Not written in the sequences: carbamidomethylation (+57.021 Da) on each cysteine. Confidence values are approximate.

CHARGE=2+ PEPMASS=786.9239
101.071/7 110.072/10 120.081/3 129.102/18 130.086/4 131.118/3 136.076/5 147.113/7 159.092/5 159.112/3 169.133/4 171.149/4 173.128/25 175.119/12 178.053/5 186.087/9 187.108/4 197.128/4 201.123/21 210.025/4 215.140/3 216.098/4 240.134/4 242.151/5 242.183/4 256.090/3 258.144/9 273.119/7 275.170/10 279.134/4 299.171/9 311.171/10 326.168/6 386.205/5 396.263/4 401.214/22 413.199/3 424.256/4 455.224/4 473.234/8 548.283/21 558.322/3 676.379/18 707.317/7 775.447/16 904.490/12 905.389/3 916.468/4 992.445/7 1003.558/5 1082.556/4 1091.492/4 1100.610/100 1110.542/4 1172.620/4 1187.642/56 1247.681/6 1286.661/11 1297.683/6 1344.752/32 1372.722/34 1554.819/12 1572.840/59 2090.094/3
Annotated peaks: 1100.61 = y9, 1572.84 = p, 1187.64 = y10, 1372.72 = y12, 173.13 = a2, 401.21 = y3, 548.28 = y4, 201.12 = b2, 676.38 = y5, 775.45 = y6, 175.12 = y1, 904.49 = y7, 299.17 = internal LGQ, 258.14 = b3, 186.09 = internal GQ, 473.23 = b5, 273.12 = internal GQS, 101.07 = imm. Q, 1297.68 = y11-H2O, 1003.56 = y8, 386.21 = b4, 216.10 = internal QS, 169.13 = internal PV-CO, 197.13 = internal PV, 240.13 = b3-H2O, 455.22 = b5-H2O, 120.08 = imm. F
Ranking:
- SLGQSPVEVKFPER (99%)
Formula: C70H113N19O22
Theoretical neutral mass: 1571.8308 Da
Precursor error: +1.6 ppm
Intensity explained: 67%
Protein: Dipeptidase 3 (Dpep3, Q9DA79)
Taxon: Mus musculus
Stretches of unproven order: S1-L2, P12-E13

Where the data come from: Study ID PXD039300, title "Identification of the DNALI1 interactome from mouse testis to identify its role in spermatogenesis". The sample derives from Mus musculus. Sample details: material: testis; genotype: wild type; treatment: anti-DNALI1 immunoprecipitation; extract: anti-DNALI1 immunoprecipitate; method: Orbitrap Fusion HCD DDA. The peptides come from proteins digested with trypsin. Fragments with a clear isotope pattern were recalculated as singly charged ions.